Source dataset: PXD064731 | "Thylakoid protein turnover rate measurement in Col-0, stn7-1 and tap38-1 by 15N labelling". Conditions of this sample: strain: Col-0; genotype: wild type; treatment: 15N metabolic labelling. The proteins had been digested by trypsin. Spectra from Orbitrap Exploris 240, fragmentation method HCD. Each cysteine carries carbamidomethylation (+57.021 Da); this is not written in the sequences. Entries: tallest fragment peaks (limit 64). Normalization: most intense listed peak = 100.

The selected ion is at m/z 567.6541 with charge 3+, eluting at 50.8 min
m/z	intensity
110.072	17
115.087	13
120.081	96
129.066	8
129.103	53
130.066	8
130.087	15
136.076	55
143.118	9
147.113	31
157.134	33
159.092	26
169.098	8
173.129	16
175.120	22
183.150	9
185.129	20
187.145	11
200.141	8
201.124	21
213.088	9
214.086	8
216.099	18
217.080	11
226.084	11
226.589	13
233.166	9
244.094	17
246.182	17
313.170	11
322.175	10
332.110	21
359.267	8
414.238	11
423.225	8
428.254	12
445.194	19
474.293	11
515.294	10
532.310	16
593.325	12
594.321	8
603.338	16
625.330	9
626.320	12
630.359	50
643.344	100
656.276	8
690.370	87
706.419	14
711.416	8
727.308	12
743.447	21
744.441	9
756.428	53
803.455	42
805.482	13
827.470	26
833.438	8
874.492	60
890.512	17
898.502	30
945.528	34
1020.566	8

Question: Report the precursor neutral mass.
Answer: 1699.940 Da; that is (m/z − 1.00728) times 3.

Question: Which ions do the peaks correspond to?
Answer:
* 147.113 = y1 +K
* 246.182 = y2 +V
* 359.267 = y3 +I
* 474.293 = y4 +D
* 603.338 = y5 +E
* 690.370 = y6 +S
* 803.455 = y7 +L
* 874.492 = y8 +A
* 945.528 = y9 +A
* 200.141 = b2 +KA
* 428.254 = b4 +LD
* 643.344 = b6 +SQ
* 322.175 = b6++
* 756.428 = b7 +I
* 827.470 = b8 +A
* 414.238 = b8++
* 898.502 = b9 +A
* 129.103 = y1-H2O
* 130.087 = y1-NH3
* 625.330 = b6-H2O
* 626.320 = b6-NH3
* 313.170 = b6-H2O++
* 157.134 = internal-AL-CO
* 173.129 = internal-LS-CO
* 185.129 = internal-AL
* 201.124 = internal-LS
* 216.099 = internal-SQ
* 332.110 = internal-SED
* 445.194 = internal-LSED

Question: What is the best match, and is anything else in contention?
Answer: KALDSQIAALSEDIVK
Reliability: 0.99
Other contenders: -

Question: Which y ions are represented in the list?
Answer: y1, y2, y3, y4, y5, y6, y7, y8 and y9.

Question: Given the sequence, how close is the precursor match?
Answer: Theoretical m/z = 567.6525, thus error = +2.9 ppm.